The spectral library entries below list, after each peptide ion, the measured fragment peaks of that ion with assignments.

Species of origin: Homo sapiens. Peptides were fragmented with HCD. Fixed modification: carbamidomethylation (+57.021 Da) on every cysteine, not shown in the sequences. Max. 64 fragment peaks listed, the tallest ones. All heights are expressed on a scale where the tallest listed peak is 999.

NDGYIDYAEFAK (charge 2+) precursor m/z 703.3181
102.06; 66 Imm-E
104.05; 58
120.08; 120 Imm-F
127.09; 54
129.10; 162 y1-H2O
130.09; 89 y1-NH3
136.08; 624 Imm-Y
147.11; 237 y1
153.10; 71
155.08; 111
159.09; 70
184.07; 158
185.06; 81
193.10; 109 internal GY-CO
199.07; 58
201.09; 48 internal AE
201.11; 168
201.12; 46 y2-NH3
202.08; 216 a2
213.05; 93 b2-NH3
218.15; 93 y2
221.09; 70 internal GY
229.10; 94
230.08; 999 b2
258.15; 75
270.07; 103 b3-NH3
276.16; 105
287.10; 525 b3
310.21; 57
318.11; 86
318.15; 81
336.12; 61 internal DGY
346.10; 64
348.16; 48 internal AEF
350.13; 59 internal DYA
365.22; 231 y3
386.15; 51
389.24; 131
392.18; 55 internal YID
404.16; 107
405.14; 83
422.17; 136 a4
450.16; 96 b4
479.18; 88 internal DYAE
487.18; 72
494.26; 110 y4
560.20; 54
565.30; 143 y5
592.26; 45
592.81; 179
593.32; 207
626.25; 49
698.44; 258
728.36; 248 y6
809.48; 44
827.49; 127
843.39; 532 y7
857.38; 45
956.48; 525 y8
958.51; 71
1087.56; 114
1088.58; 93
1119.53; 95 y9
1176.55; 146 y10
Confidence: 99%

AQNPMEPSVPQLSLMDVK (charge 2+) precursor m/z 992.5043
183.08; 90 b2-NH3
200.10; 277 b2
212.10; 77 internal NP
226.12; 36 internal PQ
229.10; 142 internal PM
246.18; 77 y2
284.01; 26
297.12; 70 b3-NH3
297.16; 40
314.15; 228 b3
339.21; 37 internal PQL
343.15; 99 internal NPM
352.17; 23
358.15; 338 internal PME
361.21; 28 y3
368.16; 30
371.16; 28
410.25; 33
411.20; 34 b4
429.18; 44
454.18; 26
455.16; 72
470.23; 167
472.19; 213 internal NPME
492.25; 85 y4
497.00; 32
510.00; 41
525.22; 32 b5-NH3
542.24; 81 b5
557.24; 31
560.26; 27
582.24; 24
605.34; 29 y5
611.22; 44
619.23; 29
622.36; 24 internal PSVPQL
637.24; 27
641.31; 24 internal PMEPSV
654.26; 244 b6-NH3
657.37; 37 y12++
671.28; 249 b6
692.37; 92 y6
785.39; 123
805.45; 34 y7
835.93; 77 y15++
836.44; 176
837.46; 23
884.46; 37
916.85; 24
937.43; 25 b9-NH3
954.45; 42 b9
1030.57; 690 y9
1033.59; 25
1068.54; 103
1129.64; 40 y10
1216.65; 43
1313.72; 999 y12
1425.72; 75
1442.78; 85 y13
1502.12; 25
1670.86; 83 y15
1671.87; 103 y15 M+1
1710.66; 27
1745.83; 23
Confidence: 99%